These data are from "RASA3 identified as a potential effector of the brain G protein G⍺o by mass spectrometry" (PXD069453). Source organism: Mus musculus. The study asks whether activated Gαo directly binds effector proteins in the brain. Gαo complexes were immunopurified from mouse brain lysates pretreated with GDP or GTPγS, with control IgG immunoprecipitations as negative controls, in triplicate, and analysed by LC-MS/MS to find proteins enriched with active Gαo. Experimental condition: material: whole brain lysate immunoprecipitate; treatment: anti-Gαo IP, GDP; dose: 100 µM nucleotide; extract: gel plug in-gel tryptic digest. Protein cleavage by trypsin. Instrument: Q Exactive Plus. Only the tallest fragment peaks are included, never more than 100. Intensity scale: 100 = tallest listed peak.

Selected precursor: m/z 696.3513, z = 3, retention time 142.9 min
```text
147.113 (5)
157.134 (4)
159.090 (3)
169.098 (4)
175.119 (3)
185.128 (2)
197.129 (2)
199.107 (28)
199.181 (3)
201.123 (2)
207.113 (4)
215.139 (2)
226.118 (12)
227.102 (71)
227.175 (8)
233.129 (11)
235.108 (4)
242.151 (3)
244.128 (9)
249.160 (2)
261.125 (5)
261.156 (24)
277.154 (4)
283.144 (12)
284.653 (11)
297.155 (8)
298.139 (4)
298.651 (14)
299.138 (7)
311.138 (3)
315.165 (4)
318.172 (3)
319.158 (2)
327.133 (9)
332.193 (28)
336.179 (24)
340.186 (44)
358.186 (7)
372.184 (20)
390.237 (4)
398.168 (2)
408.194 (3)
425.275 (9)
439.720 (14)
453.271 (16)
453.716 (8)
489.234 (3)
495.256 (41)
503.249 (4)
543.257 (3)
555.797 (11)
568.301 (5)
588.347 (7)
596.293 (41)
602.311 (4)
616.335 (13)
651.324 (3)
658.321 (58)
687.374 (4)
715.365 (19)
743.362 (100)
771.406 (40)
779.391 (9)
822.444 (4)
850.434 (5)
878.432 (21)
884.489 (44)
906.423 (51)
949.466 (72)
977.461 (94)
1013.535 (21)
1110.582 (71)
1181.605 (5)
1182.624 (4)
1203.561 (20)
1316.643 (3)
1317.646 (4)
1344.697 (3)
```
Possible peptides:
1. [+42.0106]-RHPYFYAPELLYYANK, probability 85%
Modified residues: acetylation on the N-terminus | Chemical formula: C102H139N23O25 | From protein: Albumin (ALB, P02769) | Taxon: Bos taurus | Precursor neutral mass: 2086.032 Da
Fragment assignments:
147.113,y(1)
169.098,internal-AP
199.107,internal-PE-CO
199.181,internal-LL-CO
207.113,internal-YA-CO
227.102,internal-PE
227.175,internal-LL
233.129,internal-PY-CO
235.108,internal-YA
244.128,y(2)-NH3
249.160,internal-LY-CO
261.125,internal-PY
261.156,y(2)
277.154,internal-LY
283.144,internal-YF-CO
298.139,internal-APE
298.651,b(4)++
299.138,internal-YY-CO
311.138,internal-YF
315.165,y(3)-NH3
327.133,internal-YY
332.193,y(3)
336.179,b(2)
340.186,internal-PEL
372.184,b(5)++
390.237,internal-LLY
408.194,internal-PYF
453.271,internal-PELL
453.716,b(6)++
489.234,b(7)++
495.256,y(4)
555.797,y(9)++
568.301,a(4)
596.293,b(4)
616.335,internal-PELLY
658.321,y(5)
715.365,b(11)++
743.362,b(5)
771.406,y(6)
878.432,b(13)++
884.489,y(7)
906.423,b(6)
949.466,a(7)
977.461,b(7)
1013.535,y(8)
1110.582,y(9)
1203.561,b(9)
1316.643,b(10)
1317.646,b(10) iso1
1344.697,y(11)